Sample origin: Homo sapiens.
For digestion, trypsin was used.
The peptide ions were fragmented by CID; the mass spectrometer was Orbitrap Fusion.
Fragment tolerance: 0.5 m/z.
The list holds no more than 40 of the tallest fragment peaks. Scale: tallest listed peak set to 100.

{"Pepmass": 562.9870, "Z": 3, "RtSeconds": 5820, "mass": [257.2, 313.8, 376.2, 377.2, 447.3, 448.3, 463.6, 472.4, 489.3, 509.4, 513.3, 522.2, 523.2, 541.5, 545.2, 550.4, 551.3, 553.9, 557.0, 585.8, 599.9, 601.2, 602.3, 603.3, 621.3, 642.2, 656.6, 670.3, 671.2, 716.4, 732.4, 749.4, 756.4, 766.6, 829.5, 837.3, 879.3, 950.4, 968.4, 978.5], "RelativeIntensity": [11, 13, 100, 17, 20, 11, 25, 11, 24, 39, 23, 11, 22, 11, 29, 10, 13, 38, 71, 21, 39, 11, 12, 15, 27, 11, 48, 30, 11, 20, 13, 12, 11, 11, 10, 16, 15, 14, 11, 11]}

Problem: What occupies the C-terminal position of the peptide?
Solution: That is lysine (K).

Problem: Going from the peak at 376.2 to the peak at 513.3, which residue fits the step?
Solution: The observed gap, 137.1, agrees with the residue mass of histidine (H), 137.1.

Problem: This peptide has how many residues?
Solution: It contains 10 residues.

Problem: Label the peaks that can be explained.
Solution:
m/z 376.2: y1
m/z 513.3: y2
m/z 257.2: y2^2
m/z 642.2: y3
m/z 716.4: b4
m/z 829.5: b5
m/z 523.2: b7^2
m/z 656.6: b9^2
m/z 557.0: parent-18^3
m/z 377.2: y1+i

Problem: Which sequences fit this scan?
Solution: (tmt)-MLLELSEEHK(tmt)
Reliability: 85%
Also possible: none in contention

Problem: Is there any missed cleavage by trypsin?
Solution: None present.